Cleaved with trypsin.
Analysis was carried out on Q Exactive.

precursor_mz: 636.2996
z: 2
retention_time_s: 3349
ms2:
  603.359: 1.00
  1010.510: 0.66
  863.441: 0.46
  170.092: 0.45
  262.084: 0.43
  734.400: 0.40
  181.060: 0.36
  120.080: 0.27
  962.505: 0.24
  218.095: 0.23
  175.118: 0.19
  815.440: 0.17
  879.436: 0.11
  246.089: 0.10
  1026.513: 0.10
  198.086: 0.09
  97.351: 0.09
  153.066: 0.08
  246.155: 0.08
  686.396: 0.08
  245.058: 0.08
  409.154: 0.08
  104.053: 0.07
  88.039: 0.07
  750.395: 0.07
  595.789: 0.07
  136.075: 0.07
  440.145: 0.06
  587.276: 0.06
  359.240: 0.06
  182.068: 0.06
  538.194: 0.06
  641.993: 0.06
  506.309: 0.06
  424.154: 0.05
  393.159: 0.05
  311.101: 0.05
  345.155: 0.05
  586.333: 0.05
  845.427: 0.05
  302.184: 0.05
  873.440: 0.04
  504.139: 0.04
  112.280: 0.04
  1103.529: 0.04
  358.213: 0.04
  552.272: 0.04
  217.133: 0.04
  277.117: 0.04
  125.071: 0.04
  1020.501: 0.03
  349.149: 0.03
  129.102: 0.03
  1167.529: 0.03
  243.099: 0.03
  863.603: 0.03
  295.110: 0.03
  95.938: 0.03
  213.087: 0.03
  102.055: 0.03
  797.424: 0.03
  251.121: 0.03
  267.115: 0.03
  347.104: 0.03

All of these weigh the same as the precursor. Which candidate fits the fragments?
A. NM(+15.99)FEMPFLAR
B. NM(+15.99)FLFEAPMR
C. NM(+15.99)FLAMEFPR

A
Matched b and y ion counts: 12 for A, 5 for B and 5 for C.

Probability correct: 99%
Peak identities:
mz,ion
175.12,y1 +R
246.16,y2 +A
359.24,y3 +L
506.31,y4 +F
603.36,y5 +P
302.18,y5(2+)
734.40,y6 +M
863.44,y7 +E
1010.51,y8 +F
262.08,b2 +NM(+15.99)
409.15,b3 +F
538.19,b4 +E
586.33,y5-NH3
845.43,y7-H2O
198.09,b2-CH4SO
245.06,b2-NH3
345.16,b3-CH4SO
267.12,int. M(+15.99)F-CO
277.12,int. FE
295.11,int. M(+15.99)F
358.21,int. PFL
424.15,int. M(+15.99)FE
102.06,immonium E
104.05,immonium M
120.08,immonium F